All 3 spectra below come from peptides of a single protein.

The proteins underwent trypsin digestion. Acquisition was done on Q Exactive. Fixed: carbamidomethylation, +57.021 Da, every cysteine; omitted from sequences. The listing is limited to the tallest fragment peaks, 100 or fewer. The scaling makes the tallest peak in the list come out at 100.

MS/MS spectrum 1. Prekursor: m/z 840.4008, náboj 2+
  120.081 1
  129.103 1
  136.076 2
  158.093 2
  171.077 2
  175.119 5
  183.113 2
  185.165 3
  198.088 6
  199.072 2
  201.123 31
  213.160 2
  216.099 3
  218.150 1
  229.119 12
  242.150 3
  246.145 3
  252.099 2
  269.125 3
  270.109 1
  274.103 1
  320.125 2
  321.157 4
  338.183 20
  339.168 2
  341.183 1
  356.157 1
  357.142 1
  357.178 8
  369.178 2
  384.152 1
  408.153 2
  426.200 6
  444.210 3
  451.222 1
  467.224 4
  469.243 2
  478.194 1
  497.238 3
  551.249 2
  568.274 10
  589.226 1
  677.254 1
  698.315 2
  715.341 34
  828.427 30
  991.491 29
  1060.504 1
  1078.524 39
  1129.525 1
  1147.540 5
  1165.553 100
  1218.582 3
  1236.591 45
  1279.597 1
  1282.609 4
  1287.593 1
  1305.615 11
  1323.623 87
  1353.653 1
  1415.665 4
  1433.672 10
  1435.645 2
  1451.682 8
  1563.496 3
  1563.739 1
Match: DLQSASSYIFTEYR (99%)
Ion assignments: imm(F) = 120.081 | imm(Y) = 136.076 | y1-NH3 = 158.093 | y1 = 175.119 | QS-H2O internal = 198.088 | a2 = 201.123 | QS internal = 216.099 | b2 = 229.119 | LQ internal = 242.150 | y2-NH3 = 321.157 | y2 = 338.183 | b3-H2O = 339.168 | b3 = 357.178 | b4-H2O = 426.200 | b4 = 444.210 | SSYI internal = 451.222 | y3 = 467.224 | b5-H2O = 497.238 | y4-NH3 = 551.249 | y4 = 568.274 | y5-NH3 = 698.315 | y5 = 715.341 | y6 = 828.427 | y7 = 991.491 | y8-H2O = 1060.504 | y8 = 1078.524 | y9-H2O = 1147.540 | y9 = 1165.553 | y10-H2O = 1218.582 | y10 = 1236.591 | y11-H2O = 1305.615 | y11 = 1323.623 | y12-H2O = 1433.672 | y12 = 1451.682

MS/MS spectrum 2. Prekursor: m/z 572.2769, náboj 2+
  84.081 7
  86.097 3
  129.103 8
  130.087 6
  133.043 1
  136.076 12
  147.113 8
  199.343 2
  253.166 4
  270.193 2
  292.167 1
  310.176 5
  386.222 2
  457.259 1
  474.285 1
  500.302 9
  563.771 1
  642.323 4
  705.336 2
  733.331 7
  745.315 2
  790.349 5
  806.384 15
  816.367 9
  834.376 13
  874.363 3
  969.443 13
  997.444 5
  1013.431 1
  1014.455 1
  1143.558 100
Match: LRESSCTYK (99%)
Ion assignments: imm(K-NH3) = 84.081 | imm(L/I) = 86.097 | y1-H2O = 129.103 | y1-NH3 = 130.087 | imm(C(cam)) = 133.043 | imm(Y) = 136.076 | y1 = 147.113 | b2-NH3 = 253.166 | b2 = 270.193 | y2-H2O = 292.167 | y2 = 310.176 | a6 = 705.336 | b6 = 733.331 | y6 = 745.315 | a7 = 806.384 | b7-H2O = 816.367 | b7 = 834.376 | y7 = 874.363 | a8 = 969.443 | b8 = 997.444 | y8-NH3 = 1013.431

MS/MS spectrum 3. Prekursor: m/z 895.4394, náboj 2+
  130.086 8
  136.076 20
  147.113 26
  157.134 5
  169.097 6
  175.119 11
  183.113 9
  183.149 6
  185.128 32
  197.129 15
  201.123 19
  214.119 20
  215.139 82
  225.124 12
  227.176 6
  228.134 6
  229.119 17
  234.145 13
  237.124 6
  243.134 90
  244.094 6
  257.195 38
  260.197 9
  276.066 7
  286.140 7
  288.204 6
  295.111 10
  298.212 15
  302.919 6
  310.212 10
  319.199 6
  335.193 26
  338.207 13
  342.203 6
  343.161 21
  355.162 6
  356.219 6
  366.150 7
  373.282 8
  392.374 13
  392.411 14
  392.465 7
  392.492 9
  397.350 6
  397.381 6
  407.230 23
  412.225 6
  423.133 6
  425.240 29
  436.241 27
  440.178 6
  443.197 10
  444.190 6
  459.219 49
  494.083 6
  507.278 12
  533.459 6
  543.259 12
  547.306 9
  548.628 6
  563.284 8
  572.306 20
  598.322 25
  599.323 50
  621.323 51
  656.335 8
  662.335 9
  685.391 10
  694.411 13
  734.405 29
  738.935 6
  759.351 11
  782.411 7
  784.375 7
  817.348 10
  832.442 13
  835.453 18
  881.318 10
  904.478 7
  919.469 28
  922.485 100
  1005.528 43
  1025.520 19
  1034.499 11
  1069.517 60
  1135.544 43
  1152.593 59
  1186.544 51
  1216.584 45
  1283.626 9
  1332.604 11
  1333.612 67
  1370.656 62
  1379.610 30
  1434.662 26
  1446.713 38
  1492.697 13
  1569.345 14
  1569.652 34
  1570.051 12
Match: ELISMFM(+15.99)STINATTSK (99%)
Ion assignments: y1-NH3 = 130.086 | y1 = 147.113 | a2 = 215.139 | b2-H2O = 225.124 | y2 = 234.145 | b2 = 243.134 | y3 = 335.193 | b3-H2O = 338.207 | b3 = 356.219 | SMF internal = 366.150 | b4-H2O = 425.240 | y4 = 436.241 | y5 = 507.278 | y6 = 621.323 | y7 = 734.405 | y8 = 835.453 | y9-H2O = 904.478 | y9 = 922.485 | y10-CH4SO = 1005.528 | y10 = 1069.517 | y11-CH4SO = 1152.593 | y11 = 1216.584 | y12-CH4SO = 1283.626 | y13-CH4SO = 1370.656 | y13 = 1434.662

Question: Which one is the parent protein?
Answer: Large ribosomal subunit protein uL10 (rplJ, A0A0B7GYU5, Treponema phagedenis).

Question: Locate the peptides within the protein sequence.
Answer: DLQSASSYIFTEYR (22-35), LRESSCTYK (49-57), ELISMFMSTINATTSK (138-153).

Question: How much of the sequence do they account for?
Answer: Out of 209 residues, 39; that is 19%.